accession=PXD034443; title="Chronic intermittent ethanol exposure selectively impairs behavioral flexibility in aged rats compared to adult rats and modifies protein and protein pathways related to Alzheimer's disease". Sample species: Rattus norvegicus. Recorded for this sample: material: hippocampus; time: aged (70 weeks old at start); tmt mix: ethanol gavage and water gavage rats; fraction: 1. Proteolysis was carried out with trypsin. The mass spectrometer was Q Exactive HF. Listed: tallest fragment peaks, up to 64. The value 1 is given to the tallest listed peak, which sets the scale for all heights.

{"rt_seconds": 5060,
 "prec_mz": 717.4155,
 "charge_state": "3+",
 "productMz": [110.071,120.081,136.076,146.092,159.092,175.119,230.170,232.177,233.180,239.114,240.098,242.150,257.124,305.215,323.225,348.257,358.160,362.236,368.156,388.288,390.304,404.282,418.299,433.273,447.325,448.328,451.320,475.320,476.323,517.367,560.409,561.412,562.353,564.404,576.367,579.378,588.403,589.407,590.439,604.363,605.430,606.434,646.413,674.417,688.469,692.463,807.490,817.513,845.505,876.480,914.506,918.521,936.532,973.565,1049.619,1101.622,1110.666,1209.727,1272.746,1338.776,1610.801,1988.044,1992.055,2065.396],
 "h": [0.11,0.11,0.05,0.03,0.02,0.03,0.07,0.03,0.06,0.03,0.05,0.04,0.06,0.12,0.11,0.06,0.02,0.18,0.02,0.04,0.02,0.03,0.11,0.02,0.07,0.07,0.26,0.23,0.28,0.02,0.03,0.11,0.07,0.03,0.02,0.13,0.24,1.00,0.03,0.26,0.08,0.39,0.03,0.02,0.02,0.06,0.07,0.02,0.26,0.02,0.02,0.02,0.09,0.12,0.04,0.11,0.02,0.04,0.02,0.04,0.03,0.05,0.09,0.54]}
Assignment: (tmtpro)-IGELQQQIEDLQK(tmtpro)
Certainty: 99%
Close rivals: none close
PTMs: a TMTpro tag on the N-terminus and a TMTpro tag on K13; Calculated monoisotopic mass: 2149.2240 Da; Mass error: +0.3 ppm; Explained intensity: 33%; Measured neutral mass: 2149.225 Da; Stretches of unproven order: L4-Q5
Interpreted peaks:
m/z 305.215: whole tag
m/z 358.160: internal IED
m/z 390.304: a1
m/z 418.299: b1
m/z 447.325: a2
m/z 451.320: y1
m/z 475.320: b2
m/z 562.353: y2-NH3
m/z 576.367: a3
m/z 579.378: y2
m/z 604.363: b3
m/z 692.463: y3
m/z 807.490: y4
m/z 817.513: a5
m/z 845.505: b5
m/z 918.521: y5-H2O
m/z 936.532: y5
m/z 973.565: b6
m/z 1049.619: y6
m/z 1101.622: b7